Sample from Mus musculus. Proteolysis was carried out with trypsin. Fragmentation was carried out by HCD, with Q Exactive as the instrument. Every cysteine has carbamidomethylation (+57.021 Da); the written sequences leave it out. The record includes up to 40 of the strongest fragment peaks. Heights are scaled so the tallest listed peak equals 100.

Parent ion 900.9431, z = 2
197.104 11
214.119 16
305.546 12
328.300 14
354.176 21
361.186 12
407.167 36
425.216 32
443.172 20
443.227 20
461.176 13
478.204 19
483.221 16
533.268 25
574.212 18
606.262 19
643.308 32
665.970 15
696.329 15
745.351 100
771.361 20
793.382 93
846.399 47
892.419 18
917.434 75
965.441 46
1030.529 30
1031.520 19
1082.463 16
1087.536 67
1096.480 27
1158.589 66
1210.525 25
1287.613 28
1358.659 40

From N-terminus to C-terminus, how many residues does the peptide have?
Residue count: 20.

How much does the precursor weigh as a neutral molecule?
1799.872 Da, obtained as 2 × (m/z − 1.00728).

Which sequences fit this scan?
AAAASAAEAGIATPGTEGER [0.99]

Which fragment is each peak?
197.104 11 unknown
214.119 16 b3
305.546 12 unknown
328.300 14 unknown
354.176 21 b5-H2O
361.186 12 y3
407.167 36 unknown
425.216 32 b6-H2O
443.172 20 unknown
443.227 20 b6
461.176 13 unknown
478.204 19 unknown
483.221 16 unknown
533.268 25 unknown
574.212 18 unknown
606.262 19 unknown
643.308 32 b8
665.970 15 unknown
696.329 15 b9-H2O
745.351 100 y7
771.361 20 b10
793.382 93 unknown
846.399 47 y8
892.419 18 precursor-NH3++
917.434 75 y9
965.441 46 unknown
1030.529 30 y10
1031.520 19 unknown
1082.463 16 unknown
1087.536 67 y11
1096.480 27 unknown
1158.589 66 y12
1210.525 25 unknown
1287.613 28 y13
1358.659 40 y14

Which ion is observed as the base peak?
You are looking at y7 at m/z 745.351, which corresponds to the last 7 residues (PGTEGER), charge 1+.

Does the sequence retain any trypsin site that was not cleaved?
None.

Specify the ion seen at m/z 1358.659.
The peak at m/z 1358.659 belongs to y14, i.e. the last 14 residues (AEAGIATPGTEGER), charge 1+.